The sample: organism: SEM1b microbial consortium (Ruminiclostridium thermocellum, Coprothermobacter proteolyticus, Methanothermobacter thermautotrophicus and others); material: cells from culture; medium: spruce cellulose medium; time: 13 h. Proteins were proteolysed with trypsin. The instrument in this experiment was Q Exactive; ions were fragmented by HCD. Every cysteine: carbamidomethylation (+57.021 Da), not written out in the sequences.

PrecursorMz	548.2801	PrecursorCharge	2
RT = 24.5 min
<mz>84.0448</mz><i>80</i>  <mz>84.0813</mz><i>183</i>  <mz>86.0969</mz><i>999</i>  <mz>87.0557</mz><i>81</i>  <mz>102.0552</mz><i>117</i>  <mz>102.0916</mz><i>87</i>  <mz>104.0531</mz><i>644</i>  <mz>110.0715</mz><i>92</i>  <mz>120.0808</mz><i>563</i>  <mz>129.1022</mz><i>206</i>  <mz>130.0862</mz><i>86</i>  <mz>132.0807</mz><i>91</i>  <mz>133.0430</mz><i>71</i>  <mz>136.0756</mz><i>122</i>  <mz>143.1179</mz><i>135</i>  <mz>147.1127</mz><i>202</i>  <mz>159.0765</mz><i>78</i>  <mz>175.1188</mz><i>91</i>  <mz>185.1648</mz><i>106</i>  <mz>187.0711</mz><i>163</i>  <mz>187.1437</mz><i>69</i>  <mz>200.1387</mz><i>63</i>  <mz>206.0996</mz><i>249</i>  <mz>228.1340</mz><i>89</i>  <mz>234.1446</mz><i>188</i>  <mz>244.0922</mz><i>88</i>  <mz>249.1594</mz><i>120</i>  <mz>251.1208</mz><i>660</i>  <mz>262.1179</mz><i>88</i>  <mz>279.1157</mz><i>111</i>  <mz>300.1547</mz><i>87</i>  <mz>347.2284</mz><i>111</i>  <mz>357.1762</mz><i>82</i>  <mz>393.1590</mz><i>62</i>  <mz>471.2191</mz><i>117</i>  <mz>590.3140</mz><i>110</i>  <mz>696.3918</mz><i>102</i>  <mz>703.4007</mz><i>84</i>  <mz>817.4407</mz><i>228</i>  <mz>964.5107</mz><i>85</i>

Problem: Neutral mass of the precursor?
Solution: Subtract 1.00728 from the m/z and multiply the result by 2: 1094.546 Da.

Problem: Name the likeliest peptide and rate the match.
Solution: MFNLNEISK
ID confidence: near certain, 99%

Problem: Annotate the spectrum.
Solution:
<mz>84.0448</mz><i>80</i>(E-H2O immonium)  <mz>84.0813</mz><i>183</i>(K-NH3 immonium)  <mz>86.0969</mz><i>999</i>(L/I immonium)  <mz>87.0557</mz><i>81</i>(N immonium)  <mz>102.0552</mz><i>117</i>(E immonium)  <mz>102.0916</mz><i>87</i>(?)  <mz>104.0531</mz><i>644</i>(M immonium)  <mz>110.0715</mz><i>92</i>(?)  <mz>120.0808</mz><i>563</i>(F immonium)  <mz>129.1022</mz><i>206</i>(y1-H2O)  <mz>130.0862</mz><i>86</i>(y1-NH3)  <mz>132.0807</mz><i>91</i>(?)  <mz>133.0430</mz><i>71</i>(?)  <mz>136.0756</mz><i>122</i>(?)  <mz>143.1179</mz><i>135</i>(?)  <mz>147.1127</mz><i>202</i>(y1)  <mz>159.0765</mz><i>78</i>(?)  <mz>175.1188</mz><i>91</i>(?)  <mz>185.1648</mz><i>106</i>(?)  <mz>187.0711</mz><i>163</i>(?)  <mz>187.1437</mz><i>69</i>(?)  <mz>200.1387</mz><i>63</i>(internal NL-CO)  <mz>206.0996</mz><i>249</i>(?)  <mz>228.1340</mz><i>89</i>(internal NL)  <mz>234.1446</mz><i>188</i>(y2)  <mz>244.0922</mz><i>88</i>(internal NE)  <mz>249.1594</mz><i>120</i>(?)  <mz>251.1208</mz><i>660</i>(a2)  <mz>262.1179</mz><i>88</i>(internal FN)  <mz>279.1157</mz><i>111</i>(b2)  <mz>300.1547</mz><i>87</i>(?)  <mz>347.2284</mz><i>111</i>(y3)  <mz>357.1762</mz><i>82</i>(internal LNE)  <mz>393.1590</mz><i>62</i>(b3)  <mz>471.2191</mz><i>117</i>(internal NLNE)  <mz>590.3140</mz><i>110</i>(y5)  <mz>696.3918</mz><i>102</i>(?)  <mz>703.4007</mz><i>84</i>(y6)  <mz>817.4407</mz><i>228</i>(y7)  <mz>964.5107</mz><i>85</i>(y8)

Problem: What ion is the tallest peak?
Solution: Ion L/I immonium is the peak at m/z 86.0969: the immonium ion of leucine or isoleucine.

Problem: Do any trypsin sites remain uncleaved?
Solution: Count: 0.

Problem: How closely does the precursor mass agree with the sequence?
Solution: That is an error of +2.4 ppm, since the calculated m/z is 548.2788.

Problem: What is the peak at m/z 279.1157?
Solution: That's b2 at m/z 279.1157, in other words the first 2 residues (MF), charge 1+.